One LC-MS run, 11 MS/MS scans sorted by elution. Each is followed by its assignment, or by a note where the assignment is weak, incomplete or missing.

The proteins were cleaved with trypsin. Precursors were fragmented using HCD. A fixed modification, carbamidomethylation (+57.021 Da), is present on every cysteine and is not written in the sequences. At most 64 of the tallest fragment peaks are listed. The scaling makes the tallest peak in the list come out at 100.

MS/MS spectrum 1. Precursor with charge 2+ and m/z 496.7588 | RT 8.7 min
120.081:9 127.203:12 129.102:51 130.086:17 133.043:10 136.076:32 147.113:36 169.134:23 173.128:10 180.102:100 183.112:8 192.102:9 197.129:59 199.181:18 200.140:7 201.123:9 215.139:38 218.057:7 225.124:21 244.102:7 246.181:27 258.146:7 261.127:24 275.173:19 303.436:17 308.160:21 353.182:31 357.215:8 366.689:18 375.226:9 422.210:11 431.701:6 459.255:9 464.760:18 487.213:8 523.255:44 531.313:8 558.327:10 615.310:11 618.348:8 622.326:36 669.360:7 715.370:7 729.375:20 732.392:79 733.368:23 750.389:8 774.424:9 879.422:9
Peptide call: LM(ox)NSGVEVK
Confidence: 99%
Monoisotopic mass: 991.5008 Da
Observed mass: 991.503 Da
Peak annotations: 129.10 = y1-H2O, 130.09 = y1-NH3, 147.11 = y1, 197.13 = b2-CH4SO, 246.18 = y2, 261.13 = b2, 357.22 = y3-H2O, 375.23 = y3, 431.70 = y8-NH3(2+), 464.76 = precursor-CH4SO(2+), 531.31 = y5, 618.35 = y6, 715.37 = y7-NH3, 732.39 = y7, 879.42 = y8

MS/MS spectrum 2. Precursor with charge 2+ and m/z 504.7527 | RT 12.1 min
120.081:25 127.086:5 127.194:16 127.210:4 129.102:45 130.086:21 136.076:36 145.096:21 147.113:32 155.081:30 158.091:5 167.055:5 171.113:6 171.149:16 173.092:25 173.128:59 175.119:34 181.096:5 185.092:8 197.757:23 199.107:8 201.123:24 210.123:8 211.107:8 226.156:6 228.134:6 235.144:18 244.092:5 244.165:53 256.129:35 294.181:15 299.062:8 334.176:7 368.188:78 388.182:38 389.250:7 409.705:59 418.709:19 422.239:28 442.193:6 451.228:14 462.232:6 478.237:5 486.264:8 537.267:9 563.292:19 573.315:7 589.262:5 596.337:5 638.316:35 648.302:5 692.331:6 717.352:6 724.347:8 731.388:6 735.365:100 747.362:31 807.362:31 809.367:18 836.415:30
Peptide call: ATTPTDGAFK
Confidence: 99%
Monoisotopic mass: 1007.4924 Da
Observed mass: 1007.491 Da
Peak annotations: 120.08 = immonium F, 129.10 = y1-H2O, 130.09 = y1-NH3, 145.10 = a2, 147.11 = y1, 155.08 = b2-H2O, 171.11 = int. TP-CO, 173.09 = b2, 181.10 = int. TP-H2O, 199.11 = int. TP, 244.09 = int. DGA, 256.13 = b3-H2O, 294.18 = y2, 368.19 = y7(2+), 409.71 = y8-H2O(2+), 418.71 = y8(2+), 422.24 = y4, 442.19 = int. PTDGA, 537.27 = y5, 589.26 = int. PTDGAF, 638.32 = y6, 717.35 = y7-H2O, 735.37 = y7, 836.42 = y8

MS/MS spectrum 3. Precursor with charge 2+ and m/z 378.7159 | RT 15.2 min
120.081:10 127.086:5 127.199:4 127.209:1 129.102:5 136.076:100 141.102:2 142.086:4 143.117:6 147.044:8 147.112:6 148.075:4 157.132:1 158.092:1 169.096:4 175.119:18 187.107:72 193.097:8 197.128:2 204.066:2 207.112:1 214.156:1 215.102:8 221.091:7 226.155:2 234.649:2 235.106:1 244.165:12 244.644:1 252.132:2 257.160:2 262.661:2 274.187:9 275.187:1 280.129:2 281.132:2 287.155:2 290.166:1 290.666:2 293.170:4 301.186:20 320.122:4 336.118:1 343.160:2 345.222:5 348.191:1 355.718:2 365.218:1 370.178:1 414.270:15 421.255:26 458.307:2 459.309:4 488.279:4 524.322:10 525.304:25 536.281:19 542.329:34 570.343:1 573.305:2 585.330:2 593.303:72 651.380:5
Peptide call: VDQLGPK
Confidence: 80%
Lower-ranked matches: anything else, probability 20%
Observed mass: 755.417 Da
Peak annotations: 129.10 = y1-H2O, 147.11 = y1, 187.11 = a2, 215.10 = b2, 226.16 = y2-H2O, 244.17 = y2, 301.19 = y3, 343.16 = b3, 414.27 = y4, 525.30 = y5-NH3, 542.33 = y5

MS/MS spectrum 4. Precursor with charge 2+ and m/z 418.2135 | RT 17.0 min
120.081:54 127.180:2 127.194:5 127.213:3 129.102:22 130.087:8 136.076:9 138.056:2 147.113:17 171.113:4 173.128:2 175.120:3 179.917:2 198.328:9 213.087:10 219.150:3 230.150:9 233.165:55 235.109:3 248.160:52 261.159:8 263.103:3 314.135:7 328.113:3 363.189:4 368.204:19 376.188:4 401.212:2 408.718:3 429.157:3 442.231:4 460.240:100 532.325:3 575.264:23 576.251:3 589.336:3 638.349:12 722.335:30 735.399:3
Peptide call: LFDPDTK
Confidence: 90%
Monoisotopic mass: 834.4123 Da
Observed mass: 834.412 Da
Peak annotations: 120.08 = immonium F, 129.10 = y1-H2O, 130.09 = y1-NH3, 147.11 = y1, 213.09 = int. DP, 230.15 = y2-H2O, 233.17 = a2, 235.11 = int. FD-CO, 248.16 = y2, 261.16 = b2, 263.10 = int. FD, 314.14 = int. PDT, 328.11 = int. DPD, 363.19 = y3, 376.19 = b3, 442.23 = y4-H2O, 460.24 = y4, 575.26 = y5, 722.34 = y6

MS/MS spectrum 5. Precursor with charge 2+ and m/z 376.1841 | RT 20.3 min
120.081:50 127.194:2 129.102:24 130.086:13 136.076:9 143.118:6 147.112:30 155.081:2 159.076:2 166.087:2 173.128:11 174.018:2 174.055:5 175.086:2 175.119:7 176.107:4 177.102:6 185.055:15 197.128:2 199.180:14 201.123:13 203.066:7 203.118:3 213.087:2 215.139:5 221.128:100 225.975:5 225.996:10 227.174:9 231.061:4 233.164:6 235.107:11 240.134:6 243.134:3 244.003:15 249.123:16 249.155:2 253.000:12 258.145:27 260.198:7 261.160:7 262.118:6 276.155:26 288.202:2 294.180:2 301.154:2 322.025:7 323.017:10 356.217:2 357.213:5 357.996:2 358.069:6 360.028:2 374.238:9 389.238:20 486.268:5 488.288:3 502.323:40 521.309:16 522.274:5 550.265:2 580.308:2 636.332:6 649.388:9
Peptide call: DDFIGGK
Confidence: 85%
Lower-ranked matches: anything else, probability 15%
Monoisotopic mass: 750.3548 Da
Observed mass: 750.354 Da
Peak annotations: 120.08 = immonium F, 129.10 = y1-H2O, 130.09 = y1-NH3, 147.11 = y1, 203.07 = a2, 231.06 = b2, 261.16 = y3, 357.21 = y4-NH3, 374.24 = y4, 521.31 = y5, 636.33 = y6

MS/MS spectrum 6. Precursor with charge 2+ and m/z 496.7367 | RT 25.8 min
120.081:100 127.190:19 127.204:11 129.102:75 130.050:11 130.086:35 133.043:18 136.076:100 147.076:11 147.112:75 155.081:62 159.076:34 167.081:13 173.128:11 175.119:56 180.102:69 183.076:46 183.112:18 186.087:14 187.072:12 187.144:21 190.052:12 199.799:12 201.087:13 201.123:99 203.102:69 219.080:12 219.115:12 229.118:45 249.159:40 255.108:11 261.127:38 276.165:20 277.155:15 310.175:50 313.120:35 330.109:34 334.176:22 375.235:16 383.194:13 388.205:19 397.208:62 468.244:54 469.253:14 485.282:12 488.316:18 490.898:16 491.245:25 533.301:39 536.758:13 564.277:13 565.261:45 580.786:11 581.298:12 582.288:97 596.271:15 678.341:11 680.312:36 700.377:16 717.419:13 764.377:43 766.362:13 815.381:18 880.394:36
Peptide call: (pyro)-QADLNASYK
Confidence: 90%
Monoisotopic mass: 991.4611 Da
Source protein: 26S proteasome non-ATPase regulatory subunit 13 (PSMD13, A0A2B4RNV5)
Observed mass: 991.459 Da
Peak annotations: 129.10 = y1-H2O, 130.09 = y1-NH3, 136.08 = immonium Y, 147.11 = y1, 155.08 = a2, 183.08 = b2, 310.18 = y2, 397.21 = y3, 468.24 = y4, 564.28 = y5-H2O, 565.26 = y5-NH3, 582.29 = y5, 596.27 = b6, 678.34 = y6-NH3

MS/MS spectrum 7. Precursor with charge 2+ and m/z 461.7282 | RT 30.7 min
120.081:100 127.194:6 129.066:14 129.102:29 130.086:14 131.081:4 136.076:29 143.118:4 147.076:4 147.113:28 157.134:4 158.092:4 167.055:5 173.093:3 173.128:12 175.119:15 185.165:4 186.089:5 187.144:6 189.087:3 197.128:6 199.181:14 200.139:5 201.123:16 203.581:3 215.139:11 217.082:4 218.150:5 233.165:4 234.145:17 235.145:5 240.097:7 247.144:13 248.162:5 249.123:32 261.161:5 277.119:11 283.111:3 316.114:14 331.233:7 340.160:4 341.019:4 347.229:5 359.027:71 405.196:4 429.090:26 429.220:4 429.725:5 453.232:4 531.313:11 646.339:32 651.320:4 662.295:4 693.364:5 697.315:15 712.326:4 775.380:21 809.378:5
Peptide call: FEDAELAK
Confidence: 95%
Monoisotopic mass: 921.4444 Da
Observed mass: 921.442 Da
Peak annotations: 120.08 = immonium F, 129.10 = y1-H2O, 130.09 = y1-NH3, 147.11 = y1, 200.14 = y2-H2O, 201.12 = y2-NH3, 218.15 = y2, 249.12 = a2, 277.12 = b2, 316.11 = int. EDA, 331.23 = y3, 531.31 = y5, 646.34 = y6, 775.38 = y7

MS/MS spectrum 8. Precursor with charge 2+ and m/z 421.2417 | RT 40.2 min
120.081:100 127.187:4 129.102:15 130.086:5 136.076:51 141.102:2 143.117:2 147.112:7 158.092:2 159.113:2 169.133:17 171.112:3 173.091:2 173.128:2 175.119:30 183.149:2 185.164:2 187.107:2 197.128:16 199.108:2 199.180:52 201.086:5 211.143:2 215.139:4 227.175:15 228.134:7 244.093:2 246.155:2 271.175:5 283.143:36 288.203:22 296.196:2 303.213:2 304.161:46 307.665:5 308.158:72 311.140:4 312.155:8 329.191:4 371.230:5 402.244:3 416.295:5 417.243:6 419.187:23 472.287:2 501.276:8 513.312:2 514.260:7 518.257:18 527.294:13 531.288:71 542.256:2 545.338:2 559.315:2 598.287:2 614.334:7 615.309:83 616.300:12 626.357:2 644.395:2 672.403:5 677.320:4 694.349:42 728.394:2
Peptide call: LLPVDER
Confidence: 95%
Monoisotopic mass: 840.4705 Da
Observed mass: 840.469 Da
Peak annotations: 158.09 = y1-NH3, 175.12 = y1, 199.18 = a2, 227.18 = b2, 304.16 = y2, 308.16 = y5(2+), 312.16 = int. PVD, 419.19 = y3, 518.26 = y4, 598.29 = y5-NH3, 615.31 = y5, 728.39 = y6

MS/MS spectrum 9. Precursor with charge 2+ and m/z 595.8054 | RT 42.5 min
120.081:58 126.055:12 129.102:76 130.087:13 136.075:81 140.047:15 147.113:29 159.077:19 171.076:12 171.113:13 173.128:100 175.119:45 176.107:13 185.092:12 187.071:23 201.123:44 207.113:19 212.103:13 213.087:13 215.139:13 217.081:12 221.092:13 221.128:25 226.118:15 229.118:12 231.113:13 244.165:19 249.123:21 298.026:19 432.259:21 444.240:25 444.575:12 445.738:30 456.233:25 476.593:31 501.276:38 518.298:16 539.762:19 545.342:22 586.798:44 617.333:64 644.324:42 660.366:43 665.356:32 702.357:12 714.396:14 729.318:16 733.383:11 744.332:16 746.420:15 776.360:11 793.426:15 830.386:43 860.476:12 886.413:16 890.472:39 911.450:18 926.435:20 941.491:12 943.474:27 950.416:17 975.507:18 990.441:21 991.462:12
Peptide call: QSDSLDISAVR
Confidence: 90%
Monoisotopic mass: 1189.5939 Da
Observed mass: 1189.596 Da
Peak annotations: 175.12 = y1, 432.26 = y4, 545.34 = y5, 586.80 = precursor-H2O(2+), 660.37 = y6, 860.48 = y8, 975.51 = y9

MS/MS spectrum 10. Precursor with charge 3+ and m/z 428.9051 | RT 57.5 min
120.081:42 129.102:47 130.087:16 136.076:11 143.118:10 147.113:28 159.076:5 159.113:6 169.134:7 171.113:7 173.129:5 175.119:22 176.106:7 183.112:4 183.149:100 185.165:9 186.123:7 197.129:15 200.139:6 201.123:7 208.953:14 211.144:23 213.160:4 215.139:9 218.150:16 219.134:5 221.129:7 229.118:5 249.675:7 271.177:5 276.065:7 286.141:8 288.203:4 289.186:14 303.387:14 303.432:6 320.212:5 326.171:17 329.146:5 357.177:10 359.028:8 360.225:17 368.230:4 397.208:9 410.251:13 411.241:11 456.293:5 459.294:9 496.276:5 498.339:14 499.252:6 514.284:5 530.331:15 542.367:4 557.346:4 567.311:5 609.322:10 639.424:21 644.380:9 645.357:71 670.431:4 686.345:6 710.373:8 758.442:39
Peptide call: ASVCDIPPKGLK
Confidence: 85%
Lower-ranked matches: anything else, probability 15%
Monoisotopic mass: 1283.6908 Da
Observed mass: 1283.693 Da
Peak annotations: 129.10 = y1-H2O, 130.09 = y1-NH3, 147.11 = y1, 159.08 = b2, 159.11 = y3(2+), 320.21 = y6(2+), 514.28 = y9(2+), 542.37 = y5, 639.42 = y6

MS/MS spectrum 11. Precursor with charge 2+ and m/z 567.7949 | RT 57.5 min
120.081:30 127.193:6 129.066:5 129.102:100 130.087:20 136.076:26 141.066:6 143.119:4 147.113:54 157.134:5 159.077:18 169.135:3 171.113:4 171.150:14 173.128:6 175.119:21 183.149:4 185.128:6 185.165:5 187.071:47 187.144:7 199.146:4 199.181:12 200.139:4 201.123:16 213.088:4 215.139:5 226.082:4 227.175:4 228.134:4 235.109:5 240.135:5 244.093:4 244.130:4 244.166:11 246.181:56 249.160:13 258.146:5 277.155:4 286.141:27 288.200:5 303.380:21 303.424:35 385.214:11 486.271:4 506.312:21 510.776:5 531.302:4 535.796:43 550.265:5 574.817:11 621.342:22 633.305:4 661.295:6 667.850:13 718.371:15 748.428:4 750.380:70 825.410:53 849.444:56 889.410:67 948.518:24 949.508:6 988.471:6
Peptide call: GEVVEDFAIR
Confidence: 95%
Monoisotopic mass: 1133.5717 Da
Observed mass: 1133.575 Da
Peak annotations: 120.08 = immonium F, 159.08 = a2, 175.12 = y1, 187.07 = b2, 258.15 = a3, 286.14 = b3, 288.20 = y2, 385.21 = b4, 506.31 = y4, 621.34 = y5, 750.38 = y6, 849.44 = y7, 948.52 = y8